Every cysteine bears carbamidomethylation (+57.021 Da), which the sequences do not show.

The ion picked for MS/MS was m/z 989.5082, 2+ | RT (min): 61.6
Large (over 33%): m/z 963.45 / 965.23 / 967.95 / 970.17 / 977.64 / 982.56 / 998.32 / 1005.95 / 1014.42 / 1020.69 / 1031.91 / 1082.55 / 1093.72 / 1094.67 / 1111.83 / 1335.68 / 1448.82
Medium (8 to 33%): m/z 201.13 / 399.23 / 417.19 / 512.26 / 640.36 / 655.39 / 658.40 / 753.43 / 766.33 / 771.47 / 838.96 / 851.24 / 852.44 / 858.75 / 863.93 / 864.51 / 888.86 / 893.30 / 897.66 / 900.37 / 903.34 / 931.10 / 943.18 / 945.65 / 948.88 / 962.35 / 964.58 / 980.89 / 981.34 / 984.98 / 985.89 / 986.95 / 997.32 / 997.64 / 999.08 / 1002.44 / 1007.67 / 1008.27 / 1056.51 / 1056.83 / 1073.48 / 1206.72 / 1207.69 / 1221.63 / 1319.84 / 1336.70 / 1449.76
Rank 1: TVESIINEEVSVLEASMK
Posterior probability: 0.90
Modifications: none; Theoretical neutral mass: 1976.9976 Da; Precursor error: +2.1 ppm; Matched intensity: 19%; Bonds covered: 7 of 17; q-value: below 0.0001; Species: Nitrosopumilus maritimus; Neutral mass: 1977.002 Da
Assignments: 201.13 (b2) | 399.23 (b4-H2O) | 417.19 (b4) | 512.26 (b5-H2O) | 864.51 (y8) | 963.45 (y9) | 964.58 (y9 iso1) | 981.34 (p-NH3(2+)) | 997.64 (b9-H2O) | 1221.63 (y11) | 1335.68 (y12) | 1336.70 (y12 iso1) | 1448.82 (y13) | 1449.76 (y13 iso1)

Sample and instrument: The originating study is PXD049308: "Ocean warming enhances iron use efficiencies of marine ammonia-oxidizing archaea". The material is from Nitrosopumilus maritimus SCM1. Experimental condition: strain: SCM1; material: whole cells; medium: trace metal clean medium with 1 mM ammonia. Digested with trypsin. The instrument was Orbitrap Fusion. Expect fragment mass errors of up to 0.5 m/z.